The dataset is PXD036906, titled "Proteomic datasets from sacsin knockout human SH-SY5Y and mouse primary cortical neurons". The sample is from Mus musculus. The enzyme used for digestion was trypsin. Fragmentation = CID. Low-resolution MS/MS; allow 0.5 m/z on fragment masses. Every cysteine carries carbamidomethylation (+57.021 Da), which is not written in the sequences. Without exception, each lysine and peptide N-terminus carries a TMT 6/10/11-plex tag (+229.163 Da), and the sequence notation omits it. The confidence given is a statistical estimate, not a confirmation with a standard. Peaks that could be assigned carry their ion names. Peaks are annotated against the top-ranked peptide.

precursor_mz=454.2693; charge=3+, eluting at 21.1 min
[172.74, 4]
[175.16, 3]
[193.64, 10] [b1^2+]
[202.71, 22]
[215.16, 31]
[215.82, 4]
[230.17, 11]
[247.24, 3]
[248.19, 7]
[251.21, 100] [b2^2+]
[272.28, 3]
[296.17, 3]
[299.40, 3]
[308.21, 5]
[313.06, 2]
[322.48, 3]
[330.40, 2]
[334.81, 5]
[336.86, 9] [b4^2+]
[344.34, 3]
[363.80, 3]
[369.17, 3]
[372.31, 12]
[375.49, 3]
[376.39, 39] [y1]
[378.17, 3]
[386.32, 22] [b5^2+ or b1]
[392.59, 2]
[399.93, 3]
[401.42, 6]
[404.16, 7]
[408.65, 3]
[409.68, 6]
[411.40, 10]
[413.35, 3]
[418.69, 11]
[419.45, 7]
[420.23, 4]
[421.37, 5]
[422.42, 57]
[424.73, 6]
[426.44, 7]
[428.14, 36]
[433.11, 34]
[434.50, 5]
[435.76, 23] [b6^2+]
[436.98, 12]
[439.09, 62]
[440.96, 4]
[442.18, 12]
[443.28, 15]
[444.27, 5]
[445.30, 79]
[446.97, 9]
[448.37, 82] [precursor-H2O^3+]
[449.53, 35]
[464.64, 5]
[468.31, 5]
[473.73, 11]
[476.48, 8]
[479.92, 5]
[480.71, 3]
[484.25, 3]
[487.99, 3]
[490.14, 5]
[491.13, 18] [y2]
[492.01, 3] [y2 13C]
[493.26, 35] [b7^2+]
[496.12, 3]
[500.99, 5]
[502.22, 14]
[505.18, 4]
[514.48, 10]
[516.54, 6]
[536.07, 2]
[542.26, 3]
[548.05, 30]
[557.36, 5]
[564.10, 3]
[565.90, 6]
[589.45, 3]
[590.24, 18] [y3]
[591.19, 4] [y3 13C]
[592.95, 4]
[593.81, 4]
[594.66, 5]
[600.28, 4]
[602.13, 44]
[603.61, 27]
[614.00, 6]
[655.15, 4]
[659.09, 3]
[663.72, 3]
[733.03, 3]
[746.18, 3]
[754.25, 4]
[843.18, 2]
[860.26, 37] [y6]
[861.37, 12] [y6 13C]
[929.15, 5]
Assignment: RN[Deamidated]NGVVDK
Estimated confidence: 0.85
Other candidates: RNN[Deamidated]GVVDK (0.15)
Modified residues: deamidation on N2
Formula: C52[13C]8H103N15[15N]2O18
Mass error: -1.1 ppm
Share of listed intensity explained: 33%
Cleavages seen: 6 of 7
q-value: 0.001
Source protein: Bifunctional purine biosynthesis protein ATIC (Atic, Q9CWJ9)
Taxon: Mus musculus